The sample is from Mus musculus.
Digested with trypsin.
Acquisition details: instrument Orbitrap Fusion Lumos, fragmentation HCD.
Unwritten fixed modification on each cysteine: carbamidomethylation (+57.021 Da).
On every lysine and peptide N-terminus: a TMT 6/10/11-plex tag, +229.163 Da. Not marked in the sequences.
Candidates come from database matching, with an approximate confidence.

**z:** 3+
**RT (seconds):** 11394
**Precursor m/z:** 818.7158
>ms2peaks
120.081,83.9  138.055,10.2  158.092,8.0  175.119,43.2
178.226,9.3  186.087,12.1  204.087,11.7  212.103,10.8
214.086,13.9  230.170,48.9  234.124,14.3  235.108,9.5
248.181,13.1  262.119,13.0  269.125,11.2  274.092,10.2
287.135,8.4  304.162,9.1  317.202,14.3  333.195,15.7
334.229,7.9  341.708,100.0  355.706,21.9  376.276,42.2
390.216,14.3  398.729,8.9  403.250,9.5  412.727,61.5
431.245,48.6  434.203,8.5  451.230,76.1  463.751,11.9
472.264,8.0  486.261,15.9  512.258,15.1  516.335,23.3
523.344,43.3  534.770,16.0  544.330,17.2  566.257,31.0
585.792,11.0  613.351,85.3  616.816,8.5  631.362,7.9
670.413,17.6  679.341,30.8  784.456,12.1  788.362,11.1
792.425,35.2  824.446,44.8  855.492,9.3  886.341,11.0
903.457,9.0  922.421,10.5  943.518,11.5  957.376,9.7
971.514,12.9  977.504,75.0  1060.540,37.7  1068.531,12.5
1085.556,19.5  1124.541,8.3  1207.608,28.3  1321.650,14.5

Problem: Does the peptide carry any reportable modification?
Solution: Yes. To report: phosphorylation on S4 and oxidation on M10.

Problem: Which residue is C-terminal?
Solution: Arginine, symbol R.

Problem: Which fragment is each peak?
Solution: {"175.119": "y1 +R", "304.162": "y2 +E", "451.230": "y3 +F", "566.257": "y4 +D", "679.341": "y5 +L", "792.425": "y6 +L", "977.504": "y8 +GQ", "1124.541": "y9 +M[+15.9949]", "317.202": "b1 +S", "431.245": "b2 +N", "544.330": "b3 +I", "922.421": "b6 +S[+79.9663]PN", "158.092": "y1-17", "287.135": "y2-17", "434.203": "y3-17", "903.457": "y7-17", "1060.540": "y9-64", "1207.608": "y10-64", "1321.650": "y11-64", "613.351": "b4-98", "824.446": "b6-98", "971.514": "b7-98", "1085.556": "b8-98", "403.250": "a2", "516.335": "a3", "186.087": "internal GQ", "212.103": "internal PN", "234.124": "internal NF-28", "262.119": "internal NF", "120.081": "imm. F", "230.170": "whole tag"}

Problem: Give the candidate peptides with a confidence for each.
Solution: SNIS[+79.9663]PNFNFM[+15.9949]GQLLDFER (very high, 99%)

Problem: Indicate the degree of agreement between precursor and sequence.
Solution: m/z (calc) = 818.7169; error = -1.4 ppm.

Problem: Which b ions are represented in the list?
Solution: b1, b2, b3 and b6.